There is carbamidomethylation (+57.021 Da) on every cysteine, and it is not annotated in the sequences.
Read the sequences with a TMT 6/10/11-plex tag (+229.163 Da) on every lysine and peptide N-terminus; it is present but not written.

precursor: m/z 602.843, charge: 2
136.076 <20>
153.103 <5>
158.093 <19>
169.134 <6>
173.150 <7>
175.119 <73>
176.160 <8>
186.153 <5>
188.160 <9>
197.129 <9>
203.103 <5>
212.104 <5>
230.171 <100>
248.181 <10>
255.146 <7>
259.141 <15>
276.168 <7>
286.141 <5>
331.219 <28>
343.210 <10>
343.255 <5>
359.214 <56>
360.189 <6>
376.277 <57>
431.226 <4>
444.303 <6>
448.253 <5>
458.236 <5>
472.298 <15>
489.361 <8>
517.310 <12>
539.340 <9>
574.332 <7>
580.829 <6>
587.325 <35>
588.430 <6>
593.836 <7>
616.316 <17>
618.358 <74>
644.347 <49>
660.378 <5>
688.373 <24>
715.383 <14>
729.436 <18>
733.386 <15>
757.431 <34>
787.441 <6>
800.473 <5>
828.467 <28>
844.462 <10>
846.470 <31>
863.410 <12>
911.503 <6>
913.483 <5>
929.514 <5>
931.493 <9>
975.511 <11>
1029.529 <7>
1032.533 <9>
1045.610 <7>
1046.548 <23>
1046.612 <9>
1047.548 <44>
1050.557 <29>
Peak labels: 175.119 is y1 +R | 276.168 is y2 +T | 448.253 is y4 +AT | 618.358 is y6 +GI | 733.386 is y7 +D | 846.470 is y8 +I | 359.214 is b1 +E | 472.298 is b2 +I | 587.325 is b3 +D | 644.347 is b4 +G | 757.431 is b5 +I | 828.467 is b6 +A | 929.514 is b7 +T | 158.093 is y1-NH3 | 259.141 is y2-NH3 | 360.189 is y3-NH3 | 431.226 is y4-NH3 | 911.503 is b7-H2O | 331.219 is a1 | 444.303 is a2 | 729.436 is a5 | 800.473 is a6 | 593.836 is parent-H2O++ | 203.103 is internal TT | 286.141 is internal IDG | 230.171 is cleaved tag
Possible peptides: {"EIDGIATTR": 0.99}
Elemental formula: C48[13C]4H90N13[15N]O18
Calculated mass: 1203.6662 Da
Share of listed intensity explained: 59%
Bonds covered: 8 of 8
Source protein: Receptor-type tyrosine-protein phosphatase delta (Ptprd, Q64487)
Stretches of unproven order: none
Apparently also in the isolation window: ELSEVGSVR/2 at m/z 602.84, with 517.310 is y5 | 688.373 is b4 | 787.441 is b5 | 844.462 is b6 | 931.493 is b7

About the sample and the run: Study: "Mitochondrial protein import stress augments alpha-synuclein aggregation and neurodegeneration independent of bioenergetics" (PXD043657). Species of origin: Mus musculus. Sample details: material: spinal cord, Triton X-100 insoluble fraction; extract: 0.5% Triton X-100 insoluble fraction. For digestion, trypsin was used. Instrument for these spectra: Orbitrap Fusion Lumos.